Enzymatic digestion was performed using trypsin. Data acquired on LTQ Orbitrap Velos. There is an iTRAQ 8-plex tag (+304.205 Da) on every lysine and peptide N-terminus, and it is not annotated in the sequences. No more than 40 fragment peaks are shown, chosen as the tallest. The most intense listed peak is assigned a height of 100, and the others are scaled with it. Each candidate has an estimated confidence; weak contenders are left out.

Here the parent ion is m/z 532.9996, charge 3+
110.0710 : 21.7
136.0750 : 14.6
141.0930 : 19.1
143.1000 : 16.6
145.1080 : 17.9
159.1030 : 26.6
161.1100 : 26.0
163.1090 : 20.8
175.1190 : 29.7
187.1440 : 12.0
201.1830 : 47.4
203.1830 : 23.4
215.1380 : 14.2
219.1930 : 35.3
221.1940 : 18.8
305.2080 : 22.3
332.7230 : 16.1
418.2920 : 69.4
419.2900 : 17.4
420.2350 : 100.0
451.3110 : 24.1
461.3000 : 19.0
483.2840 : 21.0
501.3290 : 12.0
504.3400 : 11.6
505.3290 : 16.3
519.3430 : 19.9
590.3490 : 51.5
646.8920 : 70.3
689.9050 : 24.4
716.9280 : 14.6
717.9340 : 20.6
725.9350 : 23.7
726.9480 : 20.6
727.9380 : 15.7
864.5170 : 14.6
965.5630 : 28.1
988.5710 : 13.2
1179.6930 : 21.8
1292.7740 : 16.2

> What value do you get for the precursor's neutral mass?
1595.977 Da, found by subtracting 1.00728 from the m/z and multiplying the difference by 3.

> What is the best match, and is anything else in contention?
ITITAEKGR
Match probability: 99%

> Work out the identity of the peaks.
175.1190 [y1 +R] | 332.7230 [y3(2+) +KG] | 864.5170 [y5 +AE] | 965.5630 [y6 +T] | 483.2840 [y6(2+)] | 1179.6930 [y8 +TI] | 590.3490 [y8(2+)] | 418.2920 [b1 +I] | 519.3430 [b2 +T] | 501.3290 [b2-H2O]

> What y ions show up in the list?
y1, y3, y5, y6 and y8.

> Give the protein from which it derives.
BiP (Q41074), residues 528 to 536.

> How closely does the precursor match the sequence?
Computed m/z 533.0013, giving -3.2 ppm error.

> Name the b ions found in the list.
b1 and b2.